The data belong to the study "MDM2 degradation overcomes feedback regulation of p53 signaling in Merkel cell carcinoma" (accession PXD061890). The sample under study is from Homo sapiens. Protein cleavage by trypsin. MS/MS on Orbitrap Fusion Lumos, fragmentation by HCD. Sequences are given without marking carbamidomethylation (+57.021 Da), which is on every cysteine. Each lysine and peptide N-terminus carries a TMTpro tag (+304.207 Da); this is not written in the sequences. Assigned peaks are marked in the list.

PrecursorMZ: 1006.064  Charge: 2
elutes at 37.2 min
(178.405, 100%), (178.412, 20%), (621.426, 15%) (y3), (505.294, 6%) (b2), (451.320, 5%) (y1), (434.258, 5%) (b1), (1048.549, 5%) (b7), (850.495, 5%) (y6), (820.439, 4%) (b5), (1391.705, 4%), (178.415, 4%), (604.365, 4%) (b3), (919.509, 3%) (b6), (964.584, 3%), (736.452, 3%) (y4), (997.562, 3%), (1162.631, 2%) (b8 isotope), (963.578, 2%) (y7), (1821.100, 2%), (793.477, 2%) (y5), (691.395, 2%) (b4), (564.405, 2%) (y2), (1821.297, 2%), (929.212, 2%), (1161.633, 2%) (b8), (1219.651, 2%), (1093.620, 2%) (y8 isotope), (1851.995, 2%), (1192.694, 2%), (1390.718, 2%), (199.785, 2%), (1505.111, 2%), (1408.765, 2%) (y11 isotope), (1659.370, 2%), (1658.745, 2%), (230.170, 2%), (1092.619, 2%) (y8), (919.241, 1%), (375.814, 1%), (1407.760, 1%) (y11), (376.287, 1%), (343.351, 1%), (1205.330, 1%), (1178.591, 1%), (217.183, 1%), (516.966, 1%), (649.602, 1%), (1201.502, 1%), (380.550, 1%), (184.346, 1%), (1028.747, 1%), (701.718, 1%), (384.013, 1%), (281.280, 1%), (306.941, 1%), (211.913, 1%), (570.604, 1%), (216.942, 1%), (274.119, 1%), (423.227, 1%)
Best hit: EAVSEVELGGN(deam)GLK
Estimated probability: 0.99
Molecular formula: C75[13C]14H149N17[15N]4O30 | Explained intensity: 29% | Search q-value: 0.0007 | Protein's organism: Homo sapiens | Precursor neutral mass: 2010.113 Da | Order taken from the database: none